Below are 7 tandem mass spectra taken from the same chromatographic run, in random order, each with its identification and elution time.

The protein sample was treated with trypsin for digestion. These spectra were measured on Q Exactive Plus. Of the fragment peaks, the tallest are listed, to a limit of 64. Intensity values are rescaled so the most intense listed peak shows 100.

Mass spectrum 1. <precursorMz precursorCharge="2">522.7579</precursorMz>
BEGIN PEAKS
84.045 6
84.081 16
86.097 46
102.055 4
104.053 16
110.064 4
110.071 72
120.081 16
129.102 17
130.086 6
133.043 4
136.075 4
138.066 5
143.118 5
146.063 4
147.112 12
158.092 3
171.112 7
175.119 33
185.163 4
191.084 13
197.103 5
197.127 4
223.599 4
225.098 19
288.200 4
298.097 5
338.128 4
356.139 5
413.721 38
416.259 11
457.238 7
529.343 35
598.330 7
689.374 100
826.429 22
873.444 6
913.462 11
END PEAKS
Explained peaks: 84.045 -> Q-NH3 immonium; 86.097 -> L/I immonium; 104.053 -> M immonium; 110.071 -> H immonium; 133.043 -> C(cam) immonium; 158.092 -> y1-NH3; 175.119 -> y1; 191.084 -> a2; 197.103 -> internal SH-CO; 225.098 -> internal SH; 288.200 -> y2; 298.097 -> internal HC[Carbamidomethyl]; 338.128 -> b3-H2O; 356.139 -> b3; 413.721 -> y6^2; 416.259 -> y3; 457.238 -> y7^2; 529.343 -> y4; 689.374 -> y5; 826.429 -> y6; 913.462 -> y7
ID: MSHC[Carbamidomethyl]IQIR, confident
Retention time: 41.9 min

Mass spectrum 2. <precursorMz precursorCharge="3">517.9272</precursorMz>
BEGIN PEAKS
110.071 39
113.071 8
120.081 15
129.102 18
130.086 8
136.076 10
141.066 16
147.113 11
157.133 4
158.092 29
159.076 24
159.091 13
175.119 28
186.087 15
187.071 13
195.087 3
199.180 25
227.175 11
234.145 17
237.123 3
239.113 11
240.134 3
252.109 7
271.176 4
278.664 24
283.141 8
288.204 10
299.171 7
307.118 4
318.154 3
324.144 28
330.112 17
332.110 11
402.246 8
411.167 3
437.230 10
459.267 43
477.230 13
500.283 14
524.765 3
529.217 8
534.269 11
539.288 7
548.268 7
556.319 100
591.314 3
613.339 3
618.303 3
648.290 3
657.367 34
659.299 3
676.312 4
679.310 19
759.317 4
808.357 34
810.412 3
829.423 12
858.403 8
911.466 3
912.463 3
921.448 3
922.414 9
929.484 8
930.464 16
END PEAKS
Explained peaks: 110.071 -> H immonium; 141.066 -> internal TG-H2O; 158.092 -> a2; 159.076 -> internal TG; 159.091 -> W immonium; 175.119 -> y1; 186.087 -> b2; 239.113 -> internal HT; 271.176 -> a3; 278.664 -> y5^2; 283.141 -> internal PGQ; 299.171 -> b3; 324.144 -> internal WH; 402.246 -> y3; 437.230 -> internal LWH; 459.267 -> y4; 534.269 -> y10^2; 539.288 -> y5-NH3; 556.319 -> y5; 618.303 -> y11-H2O^2; 657.367 -> y6; 829.423 -> y8; 930.464 -> y9
ID: NALWHTGN[Deamidated]TPGQVR, fairly confident
Retention time: 68.5 min

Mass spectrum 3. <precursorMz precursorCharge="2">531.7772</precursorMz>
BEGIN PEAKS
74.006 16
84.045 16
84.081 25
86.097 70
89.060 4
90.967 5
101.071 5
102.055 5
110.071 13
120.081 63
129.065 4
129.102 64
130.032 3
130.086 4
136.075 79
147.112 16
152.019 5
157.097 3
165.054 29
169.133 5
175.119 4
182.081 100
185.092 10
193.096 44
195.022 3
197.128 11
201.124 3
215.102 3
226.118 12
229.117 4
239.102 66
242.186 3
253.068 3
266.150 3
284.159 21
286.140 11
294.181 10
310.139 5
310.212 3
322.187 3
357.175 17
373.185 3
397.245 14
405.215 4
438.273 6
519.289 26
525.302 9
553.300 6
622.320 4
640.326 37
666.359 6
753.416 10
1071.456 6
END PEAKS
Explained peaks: 84.045 -> Q-NH3 immonium; 86.097 -> L/I immonium; 101.071 -> Q immonium; 129.065 -> internal AG; 136.075 -> Y immonium; 157.097 -> a2; 169.133 -> internal PV-CO; 182.081 -> y1; 185.092 -> b2; 197.128 -> internal PV; 201.124 -> internal DI-CO; 229.117 -> internal DI; 239.102 -> y2; 266.150 -> b3-H2O; 284.159 -> b3; 310.139 -> y3; 310.212 -> internal PVL; 357.175 -> internal LQD; 397.245 -> b4; 405.215 -> y4-H2O; 438.273 -> internal PVLQ; 525.302 -> b5; 553.300 -> internal PVLQD; 622.320 -> b6-H2O; 640.326 -> b6; 753.416 -> b7
ID: SPVLQDIAGY, confident
Retention time: 110.5 min

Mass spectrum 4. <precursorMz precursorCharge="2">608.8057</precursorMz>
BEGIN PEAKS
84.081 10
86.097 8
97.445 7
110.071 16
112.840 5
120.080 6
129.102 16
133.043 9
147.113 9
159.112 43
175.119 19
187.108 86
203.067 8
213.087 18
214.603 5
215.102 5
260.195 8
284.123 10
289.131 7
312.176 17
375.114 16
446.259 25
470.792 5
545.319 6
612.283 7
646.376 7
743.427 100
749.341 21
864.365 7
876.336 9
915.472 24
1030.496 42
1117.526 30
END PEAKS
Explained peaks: 84.081 -> K-NH3 immonium; 86.097 -> L/I immonium; 129.102 -> y1-H2O; 147.113 -> y1; 159.112 -> a2; 187.108 -> b2; 203.067 -> internal SD; 213.087 -> internal DP; 260.195 -> y2; 284.123 -> b3-H2O; 375.114 -> internal SDGD; 446.259 -> y4; 545.319 -> y5; 646.376 -> y6; 743.427 -> y7; 915.472 -> y9; 1030.496 -> y10; 1117.526 -> y11
ID: VSDGDPTVGELK, confident
Retention time: 54.3 min

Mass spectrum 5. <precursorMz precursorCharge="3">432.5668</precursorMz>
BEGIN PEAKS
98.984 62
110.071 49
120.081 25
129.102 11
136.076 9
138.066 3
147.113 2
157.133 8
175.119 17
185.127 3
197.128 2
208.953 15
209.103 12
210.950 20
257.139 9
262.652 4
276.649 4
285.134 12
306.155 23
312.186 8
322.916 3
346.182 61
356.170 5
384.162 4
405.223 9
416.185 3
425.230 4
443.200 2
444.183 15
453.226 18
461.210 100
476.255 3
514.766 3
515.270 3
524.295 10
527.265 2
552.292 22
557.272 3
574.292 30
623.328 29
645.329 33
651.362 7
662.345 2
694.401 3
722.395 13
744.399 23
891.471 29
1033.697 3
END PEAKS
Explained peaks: 110.071 -> H immonium; 120.081 -> F immonium; 157.133 -> internal AL-CO; 175.119 -> y1; 185.127 -> internal AL; 197.128 -> b2; 209.103 -> internal AH; 257.139 -> internal HF-CO; 276.649 -> b5^2; 285.134 -> internal HF; 306.155 -> internal PAH; 346.182 -> y3; 356.170 -> internal AHF; 405.223 -> b4; 443.200 -> y4-H2O; 444.183 -> y4-NH3; 453.226 -> internal PAHF; 461.210 -> y4; 514.766 -> y9^2; 515.270 -> y9^2+i; 524.295 -> a5; 552.292 -> b5; 557.272 -> y5-NH3; 574.292 -> y5; 623.328 -> internal PAHFVA; 645.329 -> y6; 651.362 -> b6; 694.401 -> a7; 722.395 -> b7; 744.399 -> y7; 891.471 -> y8
ID: VPAHFVALN[Deamidated]GNR, confident
Retention time: 66.2 min

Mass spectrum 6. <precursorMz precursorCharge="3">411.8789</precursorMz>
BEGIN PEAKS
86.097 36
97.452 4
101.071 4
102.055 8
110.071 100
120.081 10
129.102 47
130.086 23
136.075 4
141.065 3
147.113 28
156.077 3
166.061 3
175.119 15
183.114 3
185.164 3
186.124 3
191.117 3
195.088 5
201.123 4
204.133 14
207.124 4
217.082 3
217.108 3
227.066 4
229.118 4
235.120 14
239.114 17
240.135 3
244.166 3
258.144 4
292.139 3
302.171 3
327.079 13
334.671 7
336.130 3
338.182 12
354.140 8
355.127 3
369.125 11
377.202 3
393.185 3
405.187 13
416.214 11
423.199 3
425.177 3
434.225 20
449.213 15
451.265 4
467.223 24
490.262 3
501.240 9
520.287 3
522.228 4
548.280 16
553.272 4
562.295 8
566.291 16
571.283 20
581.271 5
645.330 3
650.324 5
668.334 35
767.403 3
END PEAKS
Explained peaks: 86.097 -> L/I immonium; 102.055 -> E immonium; 110.071 -> H immonium; 129.102 -> y1-H2O; 130.086 -> y1-NH3; 147.113 -> y1; 195.088 -> internal HG; 201.123 -> internal N[Deamidated]L-CO; 207.124 -> internal PH-CO; 217.082 -> internal TN[Deamidated]; 229.118 -> internal N[Deamidated]L; 235.120 -> internal PH; 239.114 -> b2; 258.144 -> y2-H2O; 292.139 -> internal PHG; 334.671 -> y6^2; 336.130 -> b3-H2O; 354.140 -> b3; 377.202 -> y3; 393.185 -> internal PHGT; 416.214 -> y4-H2O; 425.177 -> internal HGTE; 434.225 -> y4; 449.213 -> b4-H2O; 467.223 -> b4; 522.228 -> internal PHGTE; 548.280 -> b5-H2O; 553.272 -> y5-H2O; 566.291 -> b5; 571.283 -> y5; 645.330 -> b6-H2O; 650.324 -> y6-H2O; 668.334 -> y6; 767.403 -> y7
ID: HTN[Deamidated]LVPHGTEK, confident
Retention time: 31.0 min

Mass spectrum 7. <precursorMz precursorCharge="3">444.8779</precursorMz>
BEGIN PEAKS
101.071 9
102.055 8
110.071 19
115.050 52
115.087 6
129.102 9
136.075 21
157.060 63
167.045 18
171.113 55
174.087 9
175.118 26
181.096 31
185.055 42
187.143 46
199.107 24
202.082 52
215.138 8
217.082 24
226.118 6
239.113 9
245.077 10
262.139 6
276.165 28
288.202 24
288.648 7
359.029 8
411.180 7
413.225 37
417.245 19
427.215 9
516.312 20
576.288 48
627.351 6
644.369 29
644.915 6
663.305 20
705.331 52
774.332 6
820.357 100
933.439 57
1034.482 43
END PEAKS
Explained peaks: 102.055 -> E immonium; 110.071 -> H immonium; 136.075 -> Y immonium; 171.113 -> internal PT-CO; 174.087 -> a2; 175.118 -> y1; 181.096 -> internal PT-H2O; 185.055 -> b2-NH3; 187.143 -> internal TL-CO; 199.107 -> internal PT; 202.082 -> b2; 215.138 -> internal TL; 217.082 -> internal N[Deamidated]E-CO; 239.113 -> internal HT; 245.077 -> internal N[Deamidated]E; 276.165 -> y2; 288.648 -> y4^2; 413.225 -> y3; 427.215 -> internal PTLN[Deamidated]; 576.288 -> y4; 705.331 -> y5; 820.357 -> y6; 933.439 -> y7; 1034.482 -> y8
ID: SNPTLN[Deamidated]EYHTR, confident
Retention time: 41.4 min